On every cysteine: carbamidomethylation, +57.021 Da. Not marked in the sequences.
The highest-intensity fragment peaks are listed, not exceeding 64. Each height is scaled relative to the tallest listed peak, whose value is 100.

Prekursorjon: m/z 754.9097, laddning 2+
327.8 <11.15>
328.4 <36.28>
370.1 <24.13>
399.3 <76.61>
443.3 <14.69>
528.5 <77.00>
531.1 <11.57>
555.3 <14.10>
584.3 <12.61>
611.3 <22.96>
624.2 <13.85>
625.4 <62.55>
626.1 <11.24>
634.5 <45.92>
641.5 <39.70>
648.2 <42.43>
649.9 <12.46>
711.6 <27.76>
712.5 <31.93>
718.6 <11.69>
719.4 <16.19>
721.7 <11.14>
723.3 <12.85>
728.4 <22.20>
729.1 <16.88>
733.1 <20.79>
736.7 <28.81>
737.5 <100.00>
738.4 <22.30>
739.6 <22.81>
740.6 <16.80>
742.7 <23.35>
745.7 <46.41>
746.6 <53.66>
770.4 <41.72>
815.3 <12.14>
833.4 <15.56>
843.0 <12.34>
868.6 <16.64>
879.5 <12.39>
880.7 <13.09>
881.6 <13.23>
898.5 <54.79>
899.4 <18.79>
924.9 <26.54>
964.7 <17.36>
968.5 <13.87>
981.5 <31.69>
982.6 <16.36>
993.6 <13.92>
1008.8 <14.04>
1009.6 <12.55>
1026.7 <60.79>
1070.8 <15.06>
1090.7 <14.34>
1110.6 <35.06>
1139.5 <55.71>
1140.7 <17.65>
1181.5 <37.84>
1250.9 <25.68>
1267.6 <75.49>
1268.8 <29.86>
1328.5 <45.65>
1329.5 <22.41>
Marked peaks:
328.4  y2 +FR[Label:13C(6)]
399.3  y3 +A
528.5  y4 +E
641.5  y5 +L
770.4  y6 +E
898.5  y7 +Q
1026.7  y8 +Q
1139.5  y9 +L
1267.6  y10 +Q
634.5  y10++
370.1  b3 +LQQ
611.3  b5 +LQ
739.6  b6 +Q
868.6  b7 +E
981.5  b8 +L
1110.6  b9 +E
1181.5  b10 +A
1328.5  b11 +F
745.7  prec-H2O++
899.4  y7 M+1
982.6  b8 M+1
1140.7  y9 M+1
1329.5  b11 M+1
Candidate peptides:
- LQQLQQELEAFR[Label:13C(6)]: firm, 99%
Modified residues: a heavy SILAC label on R12
Molecular formula: C60[13C]6H107N19O21
Calculated monoisotopic mass: 1507.8090 Da
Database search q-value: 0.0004
Protein: Tyrosine-protein phosphatase non-receptor type 23 (Ptpn23, Q6PB44)
Position in protein: 1227-1238
Measured neutral mass: 1507.805 Da
Residues whose order the peaks leave open: L1-Q2

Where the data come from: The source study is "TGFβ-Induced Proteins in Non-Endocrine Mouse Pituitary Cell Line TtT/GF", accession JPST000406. Derived from Mus musculus. Experimental condition: strain: TtT/GF; material: cultured cells; silac mix: vehicle (light) and TGFβ (heavy); fraction: fraction 4. The sample was digested using trypsin. Instrument of acquisition: LTQ Orbitrap. Expect fragment mass errors of up to 0.5 m/z.